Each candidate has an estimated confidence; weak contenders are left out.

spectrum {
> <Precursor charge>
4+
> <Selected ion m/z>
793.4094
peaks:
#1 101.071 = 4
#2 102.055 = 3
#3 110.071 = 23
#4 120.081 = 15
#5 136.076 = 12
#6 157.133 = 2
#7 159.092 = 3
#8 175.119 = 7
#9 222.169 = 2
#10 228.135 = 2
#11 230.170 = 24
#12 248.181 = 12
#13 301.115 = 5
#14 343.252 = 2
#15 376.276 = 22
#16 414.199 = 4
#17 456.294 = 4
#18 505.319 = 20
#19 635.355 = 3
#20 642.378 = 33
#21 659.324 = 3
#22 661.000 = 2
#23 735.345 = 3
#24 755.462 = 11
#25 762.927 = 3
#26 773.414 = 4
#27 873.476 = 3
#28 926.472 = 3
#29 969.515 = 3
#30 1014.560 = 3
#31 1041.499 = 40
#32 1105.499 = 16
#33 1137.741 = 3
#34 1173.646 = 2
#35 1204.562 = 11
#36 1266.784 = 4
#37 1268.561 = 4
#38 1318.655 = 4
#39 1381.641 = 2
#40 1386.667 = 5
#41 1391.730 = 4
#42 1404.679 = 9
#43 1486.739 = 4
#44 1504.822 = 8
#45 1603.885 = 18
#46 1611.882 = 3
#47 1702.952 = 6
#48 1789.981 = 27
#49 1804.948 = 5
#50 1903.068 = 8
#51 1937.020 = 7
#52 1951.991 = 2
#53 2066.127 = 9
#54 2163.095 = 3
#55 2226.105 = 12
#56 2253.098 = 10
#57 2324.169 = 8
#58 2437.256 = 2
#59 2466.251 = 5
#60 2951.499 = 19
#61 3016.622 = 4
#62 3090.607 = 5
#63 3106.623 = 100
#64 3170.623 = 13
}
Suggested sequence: none found
Observed mass: 3169.608 Da

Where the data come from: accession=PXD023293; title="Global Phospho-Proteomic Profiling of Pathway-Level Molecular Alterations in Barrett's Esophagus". Sample source (organism): Homo sapiens. Recorded for this sample: material: esophageal biopsy; multiplexed: Barrett's esophagus, paired adjacent normal and non-Barrett's control biopsies. Digestion of the proteins employed trypsin. Source instrument: Q Exactive HF-X. These are deconvoluted peaks, so an ion of higher charge, the precursor included, can appear at its 1+ m/z.